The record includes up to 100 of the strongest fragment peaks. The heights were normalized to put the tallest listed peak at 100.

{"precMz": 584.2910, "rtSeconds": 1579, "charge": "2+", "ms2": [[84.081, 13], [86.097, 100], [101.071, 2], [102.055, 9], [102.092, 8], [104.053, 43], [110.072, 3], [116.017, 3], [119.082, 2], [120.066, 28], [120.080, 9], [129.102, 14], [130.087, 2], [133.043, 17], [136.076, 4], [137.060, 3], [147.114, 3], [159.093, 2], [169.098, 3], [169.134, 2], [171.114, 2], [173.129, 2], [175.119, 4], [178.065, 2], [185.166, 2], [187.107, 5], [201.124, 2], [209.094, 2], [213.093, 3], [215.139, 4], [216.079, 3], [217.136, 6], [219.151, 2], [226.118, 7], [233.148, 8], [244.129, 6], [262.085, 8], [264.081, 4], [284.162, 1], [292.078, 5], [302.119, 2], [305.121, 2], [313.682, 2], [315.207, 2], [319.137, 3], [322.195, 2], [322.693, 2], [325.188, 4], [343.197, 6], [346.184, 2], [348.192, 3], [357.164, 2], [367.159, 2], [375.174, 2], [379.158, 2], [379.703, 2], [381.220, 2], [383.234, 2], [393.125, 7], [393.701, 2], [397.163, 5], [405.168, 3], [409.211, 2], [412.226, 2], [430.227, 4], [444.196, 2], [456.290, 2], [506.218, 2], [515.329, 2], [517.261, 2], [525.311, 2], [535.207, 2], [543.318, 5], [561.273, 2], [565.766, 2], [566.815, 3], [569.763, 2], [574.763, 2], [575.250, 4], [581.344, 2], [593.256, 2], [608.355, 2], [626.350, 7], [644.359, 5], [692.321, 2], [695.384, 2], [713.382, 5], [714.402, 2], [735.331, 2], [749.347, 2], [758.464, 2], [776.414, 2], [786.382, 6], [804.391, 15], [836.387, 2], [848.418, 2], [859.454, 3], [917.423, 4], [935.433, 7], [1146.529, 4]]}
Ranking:
  DKVSLTC[Carbamidomethyl]MIT | secure
Elemental formula: C48H86N12O17S2
Precursor error: -0.1 ppm
Bond coverage: 8 of 9
Measured neutral mass: 1166.567 Da
Specificity: one end was not made by the enzyme
Order not fixed by the main ion series: D1-K2
Peak annotations: y1 (120.066), y2 (233.148), b2 (244.129), b3 (343.197), b4 (430.227), b5 (543.318), b6 (644.359), b7 (804.391), b8 (935.433), y1-H2O (102.055), y2-H2O (215.139), y3-H2O (346.184), b2-H2O (226.118), b3-H2O (325.188), b4-H2O (412.226), b5-H2O (525.311), b6-H2O (626.350), b6-H2O++ (313.682), b7-H2O (786.382), b8-H2O (917.423), a3 (315.207), internal VS-H2O (169.098), internal SL-CO (173.129), internal VS (187.107), internal SL (201.124), internal TC[Carbamidomethyl] (262.085), internal C[Carbamidomethyl]M-CO (264.081), internal C[Carbamidomethyl]M (292.078), internal TC[Carbamidomethyl]M (393.125), imm(K-NH3) (84.081), imm(L/I) (86.097), imm(M) (104.053), imm(C(cam)) (133.043)

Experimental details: Origin (species): Saccharomyces cerevisiae. The sample: strain: BY4741; material: anti-HA immunoprecipitate of cell lysate; genotype: wild type; treatment: anti-HA immunoprecipitation; medium: YPD; extract: in-gel tryptic digest. Digestion: trypsin. Spectra were recorded on Q Exactive HF using HCD fragmentation.